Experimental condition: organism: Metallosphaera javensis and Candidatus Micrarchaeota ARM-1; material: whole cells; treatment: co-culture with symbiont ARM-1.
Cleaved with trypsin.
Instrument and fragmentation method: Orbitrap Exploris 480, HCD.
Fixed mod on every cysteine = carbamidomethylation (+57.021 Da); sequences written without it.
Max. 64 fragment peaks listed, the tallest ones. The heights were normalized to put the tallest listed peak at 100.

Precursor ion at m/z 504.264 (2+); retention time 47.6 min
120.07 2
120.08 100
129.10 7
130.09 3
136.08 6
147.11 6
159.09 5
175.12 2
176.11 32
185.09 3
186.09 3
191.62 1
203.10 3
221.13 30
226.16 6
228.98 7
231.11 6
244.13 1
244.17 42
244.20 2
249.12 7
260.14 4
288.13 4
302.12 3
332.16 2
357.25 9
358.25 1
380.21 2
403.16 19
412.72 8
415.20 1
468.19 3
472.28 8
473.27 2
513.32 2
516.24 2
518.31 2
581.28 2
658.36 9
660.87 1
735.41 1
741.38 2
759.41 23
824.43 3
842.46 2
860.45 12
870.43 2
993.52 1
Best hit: FTTWDLPK
Confidence: high
Formula: C49H70N10O13
Share of listed intensity explained: 78%
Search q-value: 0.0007
Residues whose order the peaks leave open: none
What each peak is: 120.08 (immonium F); 129.10 (y1-H2O); 130.09 (y1-NH3); 147.11 (y1); 159.09 (immonium W); 185.09 (internal-TT-H2O); 203.10 (internal-TT); 221.13 (a2); 226.16 (y2-H2O); 231.11 (b2-H2O); 244.17 (y2); 249.12 (b2); 260.14 (internal-TW-CO); 288.13 (internal-TW); 302.12 (internal-WD); 332.16 (b3-H2O); 357.25 (y3); 380.21 (y6^2); 403.16 (internal-TWD); 415.20 (internal-WDL); 472.28 (y4); 516.24 (internal-TWDL); 658.36 (y5); 759.41 (y6); 860.45 (y7)